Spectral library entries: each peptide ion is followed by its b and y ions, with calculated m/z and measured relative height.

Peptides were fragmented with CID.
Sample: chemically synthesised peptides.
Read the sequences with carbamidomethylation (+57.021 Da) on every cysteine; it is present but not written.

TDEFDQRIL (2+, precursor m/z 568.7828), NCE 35
217.082[16] b2+, 245.186[8] y2+, 346.124[16] b3+, 401.287[18] y3+, 446.693[40] b7++, 460.745[10] y7++, 493.193[16] b4+, 503.235[100] b8++
518.259[3] y8++, 529.346[26] y4+, 608.220[14] b5+, 644.373[36] y5+, 736.278[5] b6+, 791.441[30] y6+, 892.380[26] b7+, 920.484[20] y7+
1005.464[9] b8+, 1035.510[1] y8+

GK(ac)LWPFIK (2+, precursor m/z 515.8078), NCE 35
147.113[1] y1+, 228.134[52] b2+, 260.197[4] y2+, 341.218[57] b3+, 386.213[1] b6++, 402.244[4] y6++, 407.265[2] y3+, 442.755[4] b7++
487.297[21] y7++, 504.318[50] y4+, 527.298[23] b4+, 624.350[1] b5+, 690.397[89] y5+, 771.419[6] b6+, 803.481[100] y6+, 884.503[31] b7+

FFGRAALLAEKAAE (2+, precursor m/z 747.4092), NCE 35
290.135[3] y3+, 382.216[10] b7++, 418.230[18] y4+, 474.277[3] b9++, 508.267[4] b4+, 538.798[8] b10++, 547.272[16] y5+, 579.304[5] b5+
600.341[14] y12++, 602.846[14] b11++, 618.309[22] y6+, 638.364[100] b12++, 650.341[19] b6+, 673.875[82] y13++, 731.393[12] y7+, 763.425[36] b7+
844.477[8] y8+, 876.509[86] b8+, 915.515[3] y9+, 947.546[69] b9+, 986.552[3] y10+, 1076.589[90] b10+, 1199.674[3] y12+, 1204.684[17] b11+
1275.721[1] b12+

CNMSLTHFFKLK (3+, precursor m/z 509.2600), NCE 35
260.197[4] y2+, 268.184[4] y4++, 275.081[16] b2+, 341.718[5] y5++, 388.292[4] y3+, 406.121[11] b3+, 410.247[13] y6++, 422.676[16] b7++
460.771[16] y7++, 493.153[7] b4+, 496.210[11] b8++, 517.313[13] y8++, 535.360[7] y4+, 560.829[67] y9++, 606.237[4] b5+, 626.350[100] y10++
633.792[11] b10++, 682.429[18] y5+, 683.371[24] y11++, 690.334[22] b11++, 707.285[4] b6+, 819.488[4] y6+, 844.344[2] b7+, 920.535[2] y7+

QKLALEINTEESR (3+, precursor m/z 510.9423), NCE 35
262.151[22] y2+, 311.146[22] y5++, 342.208[22] b6++, 368.167[44] y6++, 391.194[44] y3+, 398.750[89] b7++, 424.709[67] y7++, 455.771[67] b8++
489.230[22] y8++, 520.236[67] y4+, 570.817[22] b10++, 621.284[78] y5+, 635.338[11] b11++, 683.409[56] b6+, 735.327[100] y6+, 796.493[33] b7+

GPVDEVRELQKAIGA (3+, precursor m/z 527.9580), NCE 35
155.081[3] b2+, 254.150[7] b3+, 350.721[1] y7++, 369.177[6] b4+, 377.198[2] b7++, 415.243[9] y8++, 441.719[3] b8++, 459.293[5] y5+
493.293[12] y9++, 498.219[15] b5+, 542.827[26] y10++, 562.291[3] b10++, 587.351[11] y6+, 597.288[2] b6+, 607.349[15] y11++, 626.338[2] b11++
661.857[8] b12++, 664.862[80] y12++, 700.435[2] y7+, 714.396[100] y13++, 718.399[27] b13++, 746.910[6] b14++, 829.478[1] y8+, 882.432[1] b8+
995.516[1] b9+

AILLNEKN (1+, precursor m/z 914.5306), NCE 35
298.213[16] b3+, 390.198[9] y3+, 411.297[20] b4+, 504.241[33] y4+, 525.340[30] b5+, 617.325[41] y5+, 654.382[100] b6+, 730.409[64] y6+
782.477[71] b7+, 843.493[6] y7+

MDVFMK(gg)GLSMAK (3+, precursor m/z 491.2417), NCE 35
147.113[2] y1+, 175.099[3] y3++, 218.150[3] y2+, 218.615[4] y4++, 247.075[18] b2+, 275.157[1] y5++, 346.143[18] b3+, 349.190[9] y3+
424.737[47] y7++, 433.699[11] b6++, 436.222[26] y4+, 462.209[8] b7++, 518.751[3] b8++, 549.307[10] y5+, 562.267[3] b9++, 563.791[40] y9++
606.328[50] y6+, 613.325[55] y10++, 624.252[19] b5+, 627.788[2] b10++, 663.306[4] b11++, 670.839[100] y11++, 848.466[3] y7+, 866.390[1] b6+
979.506[1] y8+